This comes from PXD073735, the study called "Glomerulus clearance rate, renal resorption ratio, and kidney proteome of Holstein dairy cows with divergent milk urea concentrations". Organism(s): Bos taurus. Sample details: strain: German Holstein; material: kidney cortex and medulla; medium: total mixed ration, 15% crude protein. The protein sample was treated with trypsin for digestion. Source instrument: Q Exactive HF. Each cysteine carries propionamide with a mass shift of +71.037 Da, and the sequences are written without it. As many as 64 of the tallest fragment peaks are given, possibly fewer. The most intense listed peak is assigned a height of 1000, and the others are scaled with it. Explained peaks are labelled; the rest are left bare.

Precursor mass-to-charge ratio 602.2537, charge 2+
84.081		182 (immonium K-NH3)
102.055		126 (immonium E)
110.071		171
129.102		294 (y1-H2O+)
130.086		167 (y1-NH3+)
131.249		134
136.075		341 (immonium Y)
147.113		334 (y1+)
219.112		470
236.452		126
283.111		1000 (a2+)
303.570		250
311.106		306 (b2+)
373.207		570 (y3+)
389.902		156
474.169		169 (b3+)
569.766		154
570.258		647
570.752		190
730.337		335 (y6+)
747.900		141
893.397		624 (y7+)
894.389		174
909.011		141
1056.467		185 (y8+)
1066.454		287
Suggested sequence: M(ox)YYENNPEK
Assignment confidence: confident
Mods: oxidation on M1 | Formula: C52H74N12O19S | Calculated mass: 1202.4914 Da | Error: +1.2 ppm | Share of listed intensity explained: 60% | Backbone bonds with an ion: 5 of 8 | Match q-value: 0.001 | Protein's organism: Bos taurus | Observed mass: 1202.493 Da